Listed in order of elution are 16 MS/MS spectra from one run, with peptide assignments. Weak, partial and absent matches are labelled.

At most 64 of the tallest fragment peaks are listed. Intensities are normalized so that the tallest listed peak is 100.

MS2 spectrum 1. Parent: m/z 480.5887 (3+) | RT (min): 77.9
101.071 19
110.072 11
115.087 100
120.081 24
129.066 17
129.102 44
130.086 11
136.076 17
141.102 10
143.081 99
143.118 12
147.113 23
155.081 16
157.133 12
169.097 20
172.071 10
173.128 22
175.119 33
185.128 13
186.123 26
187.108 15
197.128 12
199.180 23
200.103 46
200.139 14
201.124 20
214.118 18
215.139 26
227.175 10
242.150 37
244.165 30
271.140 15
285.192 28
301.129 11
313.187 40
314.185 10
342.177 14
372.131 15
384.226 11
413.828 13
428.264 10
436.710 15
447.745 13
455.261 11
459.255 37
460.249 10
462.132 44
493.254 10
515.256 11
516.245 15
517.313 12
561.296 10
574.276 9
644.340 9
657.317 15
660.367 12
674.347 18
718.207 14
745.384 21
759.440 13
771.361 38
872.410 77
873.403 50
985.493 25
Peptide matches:
- AAAGALITN[Ammonia-loss]TNSQPK (prob. 60%)
- AAAGALITNTN[Ammonia-loss]SQPK (prob. 15%)
Peak identities for the first candidate: 101.07 is imm. Q | 115.09 is a2 | 129.07 is internal-AG | 129.10 is y1-H2O | 130.09 is y1-NH3 | 143.08 is b2 | 147.11 is y1 | 157.13 is internal-AL-CO | 185.13 is internal-AL | 186.12 is a3 | 197.13 is internal-IT-H2O | 199.18 is internal-LI-CO | 200.10 is internal-AAG | 214.12 is b3 | 215.14 is internal-IT | 227.18 is internal-LI | 242.15 is internal-GAL | 244.17 is y2 | 271.14 is b4 | 313.19 is internal-AGAL | 314.19 is a5 | 342.18 is b5 | 436.71 is y8++ | 455.26 is b6 | 459.26 is y4 | 493.25 is y9++ | 657.32 is y6-NH3 | 674.35 is y6 | 771.36 is y7 | 872.41 is y8 | 985.49 is y9

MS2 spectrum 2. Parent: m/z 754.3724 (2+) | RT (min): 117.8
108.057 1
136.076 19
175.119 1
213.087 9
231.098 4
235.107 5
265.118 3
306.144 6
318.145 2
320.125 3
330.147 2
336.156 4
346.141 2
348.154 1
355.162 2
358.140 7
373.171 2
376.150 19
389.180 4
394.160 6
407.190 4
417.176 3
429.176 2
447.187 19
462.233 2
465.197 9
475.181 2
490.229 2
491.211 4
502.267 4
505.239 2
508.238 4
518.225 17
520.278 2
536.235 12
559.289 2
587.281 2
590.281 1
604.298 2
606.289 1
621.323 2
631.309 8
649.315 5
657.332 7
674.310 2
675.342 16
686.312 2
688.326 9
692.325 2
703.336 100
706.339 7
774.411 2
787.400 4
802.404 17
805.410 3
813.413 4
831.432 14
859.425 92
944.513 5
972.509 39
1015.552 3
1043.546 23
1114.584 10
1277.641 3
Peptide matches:
- ETYAALGVPTGSAS[Formyl]R (prob. 40%)
- ETYAALGVPTGS[Formyl]ASR (prob. 40%)
Peak identities for the first candidate: 136.08 is imm. Y | 175.12 is y1 | 213.09 is b2-H2O | 231.10 is b2 | 235.11 is internal-YA | 265.12 is internal-TY | 306.14 is internal-YAA | 318.15 is internal-TYA-H2O | 336.16 is internal-TYA | 376.15 is b3-H2O | 394.16 is b3 | 407.19 is internal-TYAA | 447.19 is b4-H2O | 465.20 is b4 | 505.24 is y5 | 508.24 is a5 | 518.23 is b5-H2O | 536.24 is b5 | 606.29 is y6 | 621.32 is a6 | 631.31 is b6-H2O | 649.32 is b6 | 686.31 is y7-NH3 | 688.33 is b7-H2O | 703.34 is y7 | 706.34 is b7 | 787.40 is b8-H2O | 802.40 is y8 | 805.41 is b8 | 859.43 is y9 | 972.51 is y10 | 1043.55 is y11 | 1114.58 is y12 | 1277.64 is y13

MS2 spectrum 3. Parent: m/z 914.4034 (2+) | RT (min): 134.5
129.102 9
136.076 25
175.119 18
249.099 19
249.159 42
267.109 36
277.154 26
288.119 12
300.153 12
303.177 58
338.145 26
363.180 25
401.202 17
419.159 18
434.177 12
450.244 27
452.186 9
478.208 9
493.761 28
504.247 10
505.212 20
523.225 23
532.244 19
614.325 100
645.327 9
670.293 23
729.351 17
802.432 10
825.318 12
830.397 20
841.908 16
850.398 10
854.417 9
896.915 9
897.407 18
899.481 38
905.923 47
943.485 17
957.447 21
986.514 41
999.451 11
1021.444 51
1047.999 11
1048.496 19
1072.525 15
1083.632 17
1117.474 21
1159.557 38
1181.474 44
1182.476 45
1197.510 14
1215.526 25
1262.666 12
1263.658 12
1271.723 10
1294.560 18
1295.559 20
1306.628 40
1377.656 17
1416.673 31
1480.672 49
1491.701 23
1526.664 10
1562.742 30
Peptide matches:
- MTGELIC[Carbamidomethyl]PVAM[Oxidation]EN[Deamidated]GMR via the M+2 peak (prob. 40%)
Peak identities: 175.12 is y1 | 363.18 is y3 | 419.16 is b4 | 478.21 is y4 | 504.25 is a5 | 532.24 is b5 | 645.33 is b6 | 825.32 is y7 | 957.45 is y9-CH4SO | 1021.44 is y9 | 1072.53 is b10 | 1117.47 is y10-CH4SO | 1181.47 is y10 | 1182.48 is y10 iso1 | 1294.56 is y11 | 1295.56 is y11 iso1

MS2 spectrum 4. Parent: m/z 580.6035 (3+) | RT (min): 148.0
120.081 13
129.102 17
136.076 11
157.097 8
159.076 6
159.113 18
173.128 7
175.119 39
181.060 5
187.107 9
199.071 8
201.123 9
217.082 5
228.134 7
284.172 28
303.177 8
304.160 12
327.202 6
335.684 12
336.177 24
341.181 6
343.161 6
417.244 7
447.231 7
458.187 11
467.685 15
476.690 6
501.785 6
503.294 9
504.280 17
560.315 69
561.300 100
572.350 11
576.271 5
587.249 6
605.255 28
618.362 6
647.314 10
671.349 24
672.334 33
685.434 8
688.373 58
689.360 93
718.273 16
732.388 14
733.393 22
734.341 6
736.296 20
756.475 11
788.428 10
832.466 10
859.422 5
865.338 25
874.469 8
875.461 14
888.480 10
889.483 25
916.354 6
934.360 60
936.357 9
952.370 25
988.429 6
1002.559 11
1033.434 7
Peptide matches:
- FPSASDMESVQGSIQ[Deamidated]R (prob. 95%)
Monoisotopic mass: 1738.7832 Da
Peak identities: 120.08 is imm. F | 159.08 is internal-SA | 159.11 is internal-SV-CO | 173.13 is internal-SI-CO | 175.12 is y1 | 187.11 is internal-SV | 199.07 is internal-ES-H2O | 201.12 is internal-SI | 217.08 is internal-ES | 228.13 is internal-VQ | 304.16 is y2 | 336.18 is y6-H2O++ | 343.16 is internal-PSAS | 417.24 is y3 | 458.19 is internal-PSASD | 504.28 is y4 | 561.30 is y5 | 587.25 is b6-H2O | 605.26 is b6 | 671.35 is y6-H2O | 672.33 is y6-NH3 | 689.36 is y6 | 718.27 is b7-H2O | 736.30 is b7 | 788.43 is y7 | 865.34 is b8 | 875.46 is y8 | 934.36 is b9-H2O | 952.37 is b9 | 1033.43 is b10-H2O

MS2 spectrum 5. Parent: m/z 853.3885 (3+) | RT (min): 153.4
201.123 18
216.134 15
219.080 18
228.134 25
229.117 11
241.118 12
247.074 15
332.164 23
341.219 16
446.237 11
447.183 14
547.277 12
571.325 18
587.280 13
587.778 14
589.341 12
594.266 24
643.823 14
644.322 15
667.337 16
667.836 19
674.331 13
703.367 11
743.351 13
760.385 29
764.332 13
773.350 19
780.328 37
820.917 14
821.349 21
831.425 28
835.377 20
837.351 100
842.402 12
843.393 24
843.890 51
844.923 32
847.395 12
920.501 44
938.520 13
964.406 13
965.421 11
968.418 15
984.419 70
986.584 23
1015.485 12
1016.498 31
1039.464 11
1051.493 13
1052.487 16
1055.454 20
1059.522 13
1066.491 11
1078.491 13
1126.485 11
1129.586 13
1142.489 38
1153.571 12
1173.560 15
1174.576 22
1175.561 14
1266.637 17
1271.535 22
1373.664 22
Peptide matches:
- MDLSKPSTQANLESAFGGESM[Oxidation]ANR via the M+1 peak (prob. 75%)
- MDLSKPSTQAN[Deamidated]LESAFGGESM[Oxidation]ANR (prob. 5%)
Peak identities for the first candidate: 219.08 is a2 | 247.07 is b2 | 332.16 is a3 | 587.28 is b11++ | 587.78 is b11++ iso1 | 594.27 is y5 | 643.82 is b12++ | 644.32 is b12++ iso1 | 743.35 is b14-NH3++ | 773.35 is y8-CH4SO | 780.33 is y7 | 837.35 is y8 | 842.40 is b8-H2O | 843.39 is b8-NH3 | 847.40 is prec-NH3+++ | 984.42 is y9 | 1055.45 is y10 | 1059.52 is b10 | 1078.49 is y11-CH4SO | 1126.49 is b22-NH3++ | 1142.49 is y11 | 1173.56 is b11 | 1271.54 is y12

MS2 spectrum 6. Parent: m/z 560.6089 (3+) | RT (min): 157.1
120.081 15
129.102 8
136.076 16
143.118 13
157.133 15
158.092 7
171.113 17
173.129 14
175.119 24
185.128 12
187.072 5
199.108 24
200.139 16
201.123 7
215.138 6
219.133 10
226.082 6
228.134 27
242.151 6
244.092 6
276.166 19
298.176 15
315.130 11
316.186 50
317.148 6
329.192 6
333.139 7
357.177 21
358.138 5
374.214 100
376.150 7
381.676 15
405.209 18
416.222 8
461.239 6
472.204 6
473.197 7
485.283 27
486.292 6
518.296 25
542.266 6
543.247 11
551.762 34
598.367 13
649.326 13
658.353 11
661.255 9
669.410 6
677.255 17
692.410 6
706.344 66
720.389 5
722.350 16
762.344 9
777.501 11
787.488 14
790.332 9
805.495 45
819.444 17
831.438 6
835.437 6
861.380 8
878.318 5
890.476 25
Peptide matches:
- [Carbamidomethyl]-ANETM[Oxidation]GIALGMIETR (prob. 65%)
Peak identities: 158.09 is y1-NH3 | 175.12 is y1 | 226.08 is b2-NH3 | 242.15 is internal-GIA | 276.17 is y2 | 405.21 is y3 | 473.20 is b4 | 518.30 is y4 | 649.33 is y5 | 677.26 is b6 | 706.34 is y6 | 762.34 is a7 | 790.33 is b7 | 819.44 is y7 | 861.38 is b8 | 890.48 is y8

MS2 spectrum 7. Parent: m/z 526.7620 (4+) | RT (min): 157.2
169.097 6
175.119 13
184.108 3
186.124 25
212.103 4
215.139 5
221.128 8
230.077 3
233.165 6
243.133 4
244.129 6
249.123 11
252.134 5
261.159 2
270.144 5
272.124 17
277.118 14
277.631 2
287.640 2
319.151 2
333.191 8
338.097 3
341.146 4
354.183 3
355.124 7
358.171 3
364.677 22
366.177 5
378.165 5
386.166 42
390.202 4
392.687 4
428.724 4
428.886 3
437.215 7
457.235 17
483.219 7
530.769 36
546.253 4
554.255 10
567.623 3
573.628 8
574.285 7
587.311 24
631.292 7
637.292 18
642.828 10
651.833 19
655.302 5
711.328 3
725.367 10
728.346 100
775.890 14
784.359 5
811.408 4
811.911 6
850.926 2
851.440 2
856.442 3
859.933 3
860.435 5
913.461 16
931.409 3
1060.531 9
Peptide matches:
- [Carbamidomethyl]-VDNPATFELFGKPGHFDR (prob. 70%)
Peak identities: 169.10 is internal-PA | 175.12 is y1 | 184.11 is internal-NP-CO | 186.12 is internal-GK | 212.10 is internal-NP | 215.14 is internal-EL-CO | 221.13 is internal-TF-CO | 230.08 is internal-DN | 233.17 is internal-LF-CO | 243.13 is internal-EL | 244.13 is a2 | 249.12 is internal-TF | 252.13 is internal-PAT-H2O | 261.16 is internal-LF | 270.14 is internal-PAT | 272.12 is b2 | 277.12 is internal-FE | 287.64 is y4++ | 333.19 is internal-FGK | 354.18 is y9+++ | 358.17 is a3 | 364.68 is y6++ | 378.17 is internal-TFE | 386.17 is b3 | 390.20 is internal-FEL | 428.72 is y7++ | 437.22 is y3 | 457.24 is y8++ | 483.22 is b4 | 530.77 is y9++ | 546.25 is internal-PATFE | 554.26 is b5 | 573.63 is y15+++ | 587.31 is y10++ | 631.29 is y5 | 637.29 is b6-H2O | 642.83 is y11-H2O++ | 651.83 is y11++ | 655.30 is b6 | 725.37 is y12++ | 728.35 is y6 | 775.89 is y13++ | 784.36 is b7-H2O | 811.41 is y14++ | 811.91 is y14++ iso1 | 850.93 is y15-H2O++ | 856.44 is y7 | 859.93 is y15++ | 860.44 is y15++ iso1 | 913.46 is y8 | 931.41 is b8 | 1060.53 is y9

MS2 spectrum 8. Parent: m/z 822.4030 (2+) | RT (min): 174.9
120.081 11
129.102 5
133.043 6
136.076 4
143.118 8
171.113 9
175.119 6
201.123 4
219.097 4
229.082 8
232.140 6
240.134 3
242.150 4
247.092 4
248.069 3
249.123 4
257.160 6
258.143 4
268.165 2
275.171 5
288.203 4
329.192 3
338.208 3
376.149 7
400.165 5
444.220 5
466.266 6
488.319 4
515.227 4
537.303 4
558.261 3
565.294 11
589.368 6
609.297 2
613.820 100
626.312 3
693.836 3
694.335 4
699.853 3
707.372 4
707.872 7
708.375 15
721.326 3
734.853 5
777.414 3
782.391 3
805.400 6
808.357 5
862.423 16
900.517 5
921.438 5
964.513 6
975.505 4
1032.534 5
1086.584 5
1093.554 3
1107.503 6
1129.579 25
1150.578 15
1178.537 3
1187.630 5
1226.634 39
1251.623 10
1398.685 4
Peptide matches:
- GLSC[Carbamidomethyl]PPGLGPFTMGPR (prob. 90%)
Monoisotopic mass: 1642.7960 Da
Peak identities: 120.08 is imm. F | 133.04 is imm. C(cam) | 143.12 is a2 | 171.11 is b2 | 175.12 is y1 | 201.12 is internal-LS | 240.13 is b3-H2O | 248.07 is internal-SC[Carbamidomethyl] | 249.12 is internal-FT | 258.14 is b3 | 268.17 is internal-PGL | 329.19 is y3 | 400.17 is b4-H2O | 515.23 is b5 | 565.29 is y11++ | 613.82 is y12++ | 693.84 is y13++ | 694.34 is y13++ iso1 | 782.39 is b8 | 805.40 is y7 | 862.42 is y8 | 975.51 is y9 | 1032.53 is y10 | 1129.58 is y11 | 1226.63 is y12

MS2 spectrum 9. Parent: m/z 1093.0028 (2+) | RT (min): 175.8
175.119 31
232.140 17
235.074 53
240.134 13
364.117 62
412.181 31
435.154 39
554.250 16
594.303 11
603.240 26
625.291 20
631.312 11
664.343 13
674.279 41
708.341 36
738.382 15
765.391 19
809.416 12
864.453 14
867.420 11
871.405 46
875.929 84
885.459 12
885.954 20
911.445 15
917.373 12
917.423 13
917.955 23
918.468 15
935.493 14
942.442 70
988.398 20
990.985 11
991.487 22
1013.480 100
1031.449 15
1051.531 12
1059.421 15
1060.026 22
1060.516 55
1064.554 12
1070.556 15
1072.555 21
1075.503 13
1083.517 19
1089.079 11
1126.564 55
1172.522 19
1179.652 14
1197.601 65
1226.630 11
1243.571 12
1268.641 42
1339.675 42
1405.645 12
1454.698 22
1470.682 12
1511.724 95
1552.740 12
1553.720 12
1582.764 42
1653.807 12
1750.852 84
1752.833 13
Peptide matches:
- AM[Dioxidation]EAPAAGDAAALAAYNNTFGR (prob. 90%)
Monoisotopic mass: 2183.9906 Da
Peak identities: 175.12 is y1 | 232.14 is y2 | 235.07 is b2 | 240.13 is internal-APA | 364.12 is b3 | 412.18 is internal-PAAGD | 435.15 is b4 | 594.30 is y5 | 603.24 is b6 | 674.28 is b7 | 708.34 is y6 | 867.42 is y18-NH3++ | 871.41 is y7 | 875.93 is y18++ | 911.45 is y19++ | 917.37 is b10 | 942.44 is y8 | 988.40 is b11 | 1013.48 is y9 | 1126.56 is y10 | 1172.52 is b13 | 1197.60 is y11 | 1243.57 is b14 | 1268.64 is y12 | 1339.68 is y13 | 1454.70 is y14 | 1511.72 is y15 | 1582.76 is y16 | 1653.81 is y17 | 1750.85 is y18

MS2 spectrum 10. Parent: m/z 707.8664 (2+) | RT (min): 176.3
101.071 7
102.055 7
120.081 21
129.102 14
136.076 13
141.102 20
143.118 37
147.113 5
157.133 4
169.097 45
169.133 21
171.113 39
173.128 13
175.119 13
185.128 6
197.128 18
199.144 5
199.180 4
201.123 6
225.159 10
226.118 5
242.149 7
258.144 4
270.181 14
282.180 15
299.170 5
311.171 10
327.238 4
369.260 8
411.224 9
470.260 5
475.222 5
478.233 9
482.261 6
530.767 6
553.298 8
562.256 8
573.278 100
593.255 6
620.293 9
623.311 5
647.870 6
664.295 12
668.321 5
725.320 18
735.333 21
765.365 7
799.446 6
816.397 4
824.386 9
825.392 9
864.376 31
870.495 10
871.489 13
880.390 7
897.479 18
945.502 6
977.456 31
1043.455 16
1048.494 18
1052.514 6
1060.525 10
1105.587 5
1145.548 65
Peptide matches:
- GLVPAIEAADAMT[Formyl]K (prob. 90%)
Monoisotopic mass: 1413.7174 Da
Peak identities: 102.06 is imm. E | 129.10 is y1-H2O | 141.10 is internal-PA-CO | 143.12 is a2 | 147.11 is y1 | 157.13 is internal-AI-CO | 169.10 is internal-PA | 169.13 is internal-VP-CO | 171.11 is b2 | 185.13 is internal-AI | 197.13 is internal-VP | 258.14 is y2-H2O | 270.18 is b3 | 282.18 is internal-PAI | 411.22 is internal-PAIE | 478.23 is y4 | 482.26 is internal-PAIEA | 553.30 is internal-PAIEAA | 573.28 is y11++ | 593.26 is y5 | 664.30 is y6 | 735.33 is y7 | 864.38 is y8 | 977.46 is y9 | 1048.49 is y10 | 1145.55 is y11

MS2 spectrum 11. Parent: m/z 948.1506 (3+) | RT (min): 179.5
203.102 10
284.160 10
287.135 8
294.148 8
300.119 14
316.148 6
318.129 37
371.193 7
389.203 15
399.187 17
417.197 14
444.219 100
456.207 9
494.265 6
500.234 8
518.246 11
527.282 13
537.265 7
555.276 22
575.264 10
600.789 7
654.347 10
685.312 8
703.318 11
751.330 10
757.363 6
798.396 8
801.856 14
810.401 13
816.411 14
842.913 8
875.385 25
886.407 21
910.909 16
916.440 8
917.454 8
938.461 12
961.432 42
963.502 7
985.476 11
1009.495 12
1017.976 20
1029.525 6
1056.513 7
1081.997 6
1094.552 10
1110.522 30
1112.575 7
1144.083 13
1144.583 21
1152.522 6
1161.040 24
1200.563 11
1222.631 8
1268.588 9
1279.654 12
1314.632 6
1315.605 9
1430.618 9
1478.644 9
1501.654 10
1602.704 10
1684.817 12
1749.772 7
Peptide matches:
- SPVDGVVFDLKPTATGFTAQSTQTVM[Oxidation]K via the M+1 peak (prob. 99%)
Monoisotopic mass: 2840.4266 Da
Peak identities: 284.16 is b3 | 287.14 is internal-AQS | 294.15 is y2 | 371.19 is a4 | 399.19 is b4 | 456.21 is b5 | 494.27 is y4 | 527.28 is a6 | 537.27 is b6-H2O | 555.28 is b6 | 654.35 is b7 | 810.40 is y7 | 842.91 is y16++ | 916.44 is b9 | 938.46 is y8 | 963.50 is y18++ | 1009.50 is y9 | 1029.53 is b10 | 1094.55 is y20++ | 1144.08 is y21++ | 1144.58 is y21++ iso1 | 1279.65 is y24++ | 1314.63 is y12 | 1684.82 is y16

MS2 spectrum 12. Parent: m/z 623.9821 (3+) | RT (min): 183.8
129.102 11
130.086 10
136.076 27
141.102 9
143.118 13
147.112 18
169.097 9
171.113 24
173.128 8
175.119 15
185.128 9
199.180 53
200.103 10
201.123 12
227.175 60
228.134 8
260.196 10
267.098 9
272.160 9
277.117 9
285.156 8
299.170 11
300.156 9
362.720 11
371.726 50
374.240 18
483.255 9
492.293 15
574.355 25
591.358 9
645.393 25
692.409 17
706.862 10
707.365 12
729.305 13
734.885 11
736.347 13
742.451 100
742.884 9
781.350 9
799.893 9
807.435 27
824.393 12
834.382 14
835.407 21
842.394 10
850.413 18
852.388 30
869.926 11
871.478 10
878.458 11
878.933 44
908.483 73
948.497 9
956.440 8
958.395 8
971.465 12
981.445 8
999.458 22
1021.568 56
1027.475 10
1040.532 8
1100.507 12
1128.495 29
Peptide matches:
- LGTDAGMLAFEPATVNIK plus a sodium ion in place of a proton (+21.982 Da), site not determined (prob. 90%)
Peak identities: 129.10 is y1-H2O | 130.09 is y1-NH3 | 141.10 is internal-PA-CO | 143.12 is a2 | 147.11 is y1 | 169.10 is internal-PA | 171.11 is b2 | 173.13 is internal-TV-CO | 185.13 is internal-LA | 201.12 is internal-TV | 228.13 is internal-NI | 260.20 is y2 | 272.16 is b3 | 277.12 is internal-FE | 362.72 is y7-H2O++ | 371.73 is y7++ | 374.24 is y3 | 483.26 is internal-PATVN | 574.36 is y5 | 645.39 is y6 | 742.45 is y7 | 781.35 is b8 | 799.89 is y15++ | 824.39 is a9 | 834.38 is b9-H2O | 850.41 is y16++ | 852.39 is b9 | 869.93 is y17-H2O++ | 871.48 is y8 | 878.93 is y17++ | 971.47 is a10 | 981.45 is b10-H2O | 999.46 is b10 | 1100.51 is a11 | 1128.50 is b11

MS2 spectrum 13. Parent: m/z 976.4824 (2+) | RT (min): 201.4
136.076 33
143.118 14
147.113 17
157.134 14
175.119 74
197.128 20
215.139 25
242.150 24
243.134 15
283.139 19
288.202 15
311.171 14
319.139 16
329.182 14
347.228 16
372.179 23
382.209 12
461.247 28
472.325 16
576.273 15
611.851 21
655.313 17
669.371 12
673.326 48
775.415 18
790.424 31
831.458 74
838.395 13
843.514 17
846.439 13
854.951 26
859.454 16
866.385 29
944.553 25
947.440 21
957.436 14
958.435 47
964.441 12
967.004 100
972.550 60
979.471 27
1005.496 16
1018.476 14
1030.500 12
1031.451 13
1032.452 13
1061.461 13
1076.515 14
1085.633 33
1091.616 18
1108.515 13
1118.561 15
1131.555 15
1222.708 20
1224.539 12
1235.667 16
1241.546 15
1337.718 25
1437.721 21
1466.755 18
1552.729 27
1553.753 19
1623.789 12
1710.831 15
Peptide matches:
- AAVSADS[Formyl]SGSFIGGGELASLK (prob. 45%)
- AAVSADSS[Formyl]GSFIGGGELASLK (prob. 45%)
Peak identities for the first candidate: 147.11 is y1 | 242.15 is b3 | 311.17 is b4-H2O | 329.18 is b4 | 347.23 is y3 | 382.21 is b5-H2O | 831.46 is y9 | 944.55 is y10 | 1091.62 is y11 | 1235.67 is y13 | 1437.72 is y15 | 1552.73 is y16 | 1623.79 is y17 | 1710.83 is y18

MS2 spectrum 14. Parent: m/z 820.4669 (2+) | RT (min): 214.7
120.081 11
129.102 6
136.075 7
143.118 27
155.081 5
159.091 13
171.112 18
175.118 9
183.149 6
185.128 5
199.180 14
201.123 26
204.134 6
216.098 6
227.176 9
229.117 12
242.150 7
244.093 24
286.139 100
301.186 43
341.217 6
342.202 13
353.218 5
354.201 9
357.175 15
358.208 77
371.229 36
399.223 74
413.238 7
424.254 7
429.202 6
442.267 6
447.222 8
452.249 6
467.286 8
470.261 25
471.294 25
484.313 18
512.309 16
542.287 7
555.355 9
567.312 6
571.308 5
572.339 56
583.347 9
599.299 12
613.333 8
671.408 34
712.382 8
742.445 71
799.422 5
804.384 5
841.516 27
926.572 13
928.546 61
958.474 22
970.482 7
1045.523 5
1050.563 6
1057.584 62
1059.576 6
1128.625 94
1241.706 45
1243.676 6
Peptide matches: no peptide assigned

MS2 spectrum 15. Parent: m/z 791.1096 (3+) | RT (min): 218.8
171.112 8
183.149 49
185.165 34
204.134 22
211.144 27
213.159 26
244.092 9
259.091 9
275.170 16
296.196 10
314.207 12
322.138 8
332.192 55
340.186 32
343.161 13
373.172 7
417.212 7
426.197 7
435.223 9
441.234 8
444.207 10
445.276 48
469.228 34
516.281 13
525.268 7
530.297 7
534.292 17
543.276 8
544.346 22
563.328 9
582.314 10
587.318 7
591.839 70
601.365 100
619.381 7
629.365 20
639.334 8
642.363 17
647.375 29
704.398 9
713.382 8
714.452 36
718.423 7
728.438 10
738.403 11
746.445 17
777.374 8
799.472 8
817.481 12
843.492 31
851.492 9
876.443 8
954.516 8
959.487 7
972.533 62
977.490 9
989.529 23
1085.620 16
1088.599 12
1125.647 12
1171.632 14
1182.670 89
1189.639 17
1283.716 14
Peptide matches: none found

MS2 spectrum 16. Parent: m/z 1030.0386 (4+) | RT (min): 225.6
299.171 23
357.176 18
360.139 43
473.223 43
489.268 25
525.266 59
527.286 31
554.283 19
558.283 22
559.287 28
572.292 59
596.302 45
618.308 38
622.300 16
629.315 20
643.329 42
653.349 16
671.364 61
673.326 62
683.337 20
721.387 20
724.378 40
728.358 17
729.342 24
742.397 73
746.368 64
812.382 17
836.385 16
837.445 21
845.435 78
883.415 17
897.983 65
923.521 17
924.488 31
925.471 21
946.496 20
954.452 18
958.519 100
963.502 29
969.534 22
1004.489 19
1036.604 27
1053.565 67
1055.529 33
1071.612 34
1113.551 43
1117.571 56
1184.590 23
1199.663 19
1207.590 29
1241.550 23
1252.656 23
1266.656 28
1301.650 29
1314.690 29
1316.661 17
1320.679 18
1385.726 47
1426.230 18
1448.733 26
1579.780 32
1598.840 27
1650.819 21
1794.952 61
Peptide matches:
- TEEIVVAPGQLEPVGSVQDIQMPVGGVADQILVQEGDAVK via the M+2 peak (prob. 85%)
Monoisotopic mass: 4114.1144 Da
Peak identities: 299.17 is internal-GQL | 357.18 is internal-QDI | 360.14 is b3 | 473.22 is b4 | 489.27 is y5 | 525.27 is internal-PGQLE | 554.28 is b5-H2O | 572.29 is b5 | 618.31 is y6 | 653.35 is b6-H2O | 671.36 is b6 | 728.36 is y7-H2O | 729.34 is y7-NH3 | 742.40 is b7 | 746.37 is y7 | 845.44 is y8 | 897.98 is y18++ | 958.52 is y9 | 963.50 is y19++ | 1071.61 is y10 | 1199.66 is y11 | 1266.66 is b12 | 1314.69 is y12 | 1385.73 is y13 | 1598.84 is y16 | 1794.95 is y18

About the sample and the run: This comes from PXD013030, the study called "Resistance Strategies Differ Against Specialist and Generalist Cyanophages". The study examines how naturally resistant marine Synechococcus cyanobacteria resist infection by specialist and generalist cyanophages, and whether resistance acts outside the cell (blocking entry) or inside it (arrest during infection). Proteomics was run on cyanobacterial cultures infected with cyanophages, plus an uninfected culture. Sample details: organism: Synechococcus; treatment: uninfected. Enzyme: trypsin. MS/MS on Q Exactive, fragmentation by HCD.